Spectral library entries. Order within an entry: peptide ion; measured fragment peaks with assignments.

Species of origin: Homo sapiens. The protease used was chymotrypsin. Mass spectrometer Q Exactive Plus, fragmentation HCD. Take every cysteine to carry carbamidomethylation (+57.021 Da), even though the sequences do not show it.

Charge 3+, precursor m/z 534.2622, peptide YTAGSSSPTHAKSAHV
110.072	14	imm(H)
119.049	5	?
129.103	11	?
136.076	100	imm(Y)
145.097	10	int(TA-CO)
156.077	12	?
173.092	5	int(TA)
192.102	58	?
202.087	5	?
230.081	6	?
237.123	62	a2
247.108	24	b2-H2O
255.145	20	y2
265.118	25	b2
318.144	8	b3-H2O
375.207	4	y7++
413.214	6	y4
415.717	5	?
474.257	13	y9++
517.772	8	y10++
528.624	8	?
541.310	6	y5
561.287	8	y11++
574.776	11	?
583.781	8	?
601.291	5	?
604.805	10	y12++
610.295	14	?
612.348	8	y6
619.301	16	?
624.310	5	y13-H2O++
633.317	28	y13++
659.830	9	y14-H2O++
660.819	5	?
668.834	55	y14++
719.360	15	y15++
749.403	5	y7
830.425	5	?
947.505	17	y9
1034.529	4	y10
Certainty: 99%

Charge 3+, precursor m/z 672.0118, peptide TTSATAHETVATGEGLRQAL
110.072	8	imm(H)
112.076	12	?
120.081	8	?
129.102	9	?
130.086	69	?
132.102	20	y1
157.097	33	?
159.076	27	int(SA)
166.086	8	?
175.108	100	a2
185.092	22	b2-H2O
203.103	81	b2
210.025	8	?
242.114	19	?
435.270	8	?
486.243	8	?
487.298	17	y4
595.303	22	?
600.384	10	y5
657.405	58	y6
696.349	40	?
698.303	9	?
767.385	32	?
786.451	20	y7
799.361	9	b8
843.467	60	y8
882.409	36	?
897.456	16	b18-H2O++
900.403	16	b9
906.460	36	b18++
941.968	8	b19++
944.515	36	y9
981.460	9	b10-H2O
997.431	24	?
999.477	15	b10
1015.552	25	y10
1070.512	19	b11
1084.471	19	?
1141.493	86	?
1215.673	8	y12
Certainty: 99%

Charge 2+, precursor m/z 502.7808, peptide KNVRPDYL
101.071	11	?
104.053	11	?
110.071	63	?
120.081	23	?
129.102	100	?
132.102	14	y1
136.076	27	imm(Y)
150.058	21	?
159.092	9	?
169.133	8	?
182.081	12	?
188.071	14	?
200.139	9	?
205.097	9	?
217.119	11	?
217.135	11	?
226.118	9	b2-NH3
260.106	18	?
261.088	11	?
347.188	11	b6-NH3++
355.699	15	b6++
406.693	27	?
409.212	11	?
420.689	10	?
429.694	10	?
494.273	16	?
582.298	13	?
612.321	13	?
613.323	23	?
646.296	18	?
693.369	10	b6-NH3
697.410	8	?
698.415	16	?
703.315	33	?
710.399	14	b6
725.416	8	?
726.412	19	?
760.431	10	?
762.411	15	y6
876.456	50	y7
Certainty: 99%

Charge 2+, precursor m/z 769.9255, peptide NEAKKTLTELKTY
129.102	100	?
136.076	11	imm(Y)
178.053	49	?
182.081	18	y1
200.139	16	int(AK)
210.025	23	?
216.097	9	a2
240.135	8	?
242.186	14	int(LK)
244.093	29	b2
283.129	14	y2
315.129	21	b3
368.229	12	?
388.219	7	?
398.204	9	?
411.223	18	y3
524.307	8	y4
550.818	10	?
564.816	13	b10++
620.353	7	b11-NH3++
628.865	44	b11++
648.377	17	y11++
661.376	9	?
670.383	11	b12-H2O++
670.879	13	b12-NH3++
679.388	43	b12++
686.414	6	?
752.418	7	?
756.375	6	?
760.921	11	prec-H2O++
761.414	19	prec-NH3++
785.450	7	b7
814.504	9	?
824.450	34	?
885.540	7	?
968.531	7	y8
1015.544	10	b9
1096.626	9	y9
1128.627	23	b10
1150.578	9	?
Certainty: 99%